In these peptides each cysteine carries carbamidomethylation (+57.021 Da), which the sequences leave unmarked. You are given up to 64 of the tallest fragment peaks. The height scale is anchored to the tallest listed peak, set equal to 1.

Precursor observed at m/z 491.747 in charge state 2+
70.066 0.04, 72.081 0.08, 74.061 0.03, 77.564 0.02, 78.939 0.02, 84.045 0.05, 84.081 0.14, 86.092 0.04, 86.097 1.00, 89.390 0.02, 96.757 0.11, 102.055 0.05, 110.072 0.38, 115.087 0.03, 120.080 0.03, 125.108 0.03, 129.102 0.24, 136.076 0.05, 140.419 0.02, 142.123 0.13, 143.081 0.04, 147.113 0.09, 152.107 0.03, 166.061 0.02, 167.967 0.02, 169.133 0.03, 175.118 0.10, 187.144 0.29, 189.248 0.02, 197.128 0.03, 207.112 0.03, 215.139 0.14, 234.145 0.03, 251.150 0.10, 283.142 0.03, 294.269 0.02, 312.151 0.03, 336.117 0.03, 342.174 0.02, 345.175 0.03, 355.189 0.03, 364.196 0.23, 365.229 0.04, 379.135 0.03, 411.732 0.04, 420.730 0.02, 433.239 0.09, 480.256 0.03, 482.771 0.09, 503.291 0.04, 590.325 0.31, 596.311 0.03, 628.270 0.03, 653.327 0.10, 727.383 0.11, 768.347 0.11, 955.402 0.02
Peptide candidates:
#1 LTDGYAQSK [99%]
Modifications: none
Elemental formula: C42H67N11O16
Protein match: Fatty acid synthase (TRIADDRAFT_25485, B3RY39)
Protein positions: 779-787
Ions assigned:
74.061 immonium T
84.045 immonium Q-NH3
84.081 immonium K-NH3
86.097 immonium L/I
129.102 y1-H2O+
136.076 immonium Y
147.113 y1+
187.144 a2+
197.128 b2-H2O+
215.139 b2+
234.145 y2+
312.151 b3-H2O+
336.117 int. DGY
345.175 y3-NH3+
433.239 y4+
596.311 y5+
653.327 y6+
768.347 y7+

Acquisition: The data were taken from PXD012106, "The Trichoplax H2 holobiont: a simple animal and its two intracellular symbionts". Source species: Trichoplax sp. H2. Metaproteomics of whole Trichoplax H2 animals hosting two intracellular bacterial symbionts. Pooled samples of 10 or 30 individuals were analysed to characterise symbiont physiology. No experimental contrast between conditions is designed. Experimental condition: material: whole animals. Digestion protease: trypsin. These are HCD spectra acquired on Q Exactive.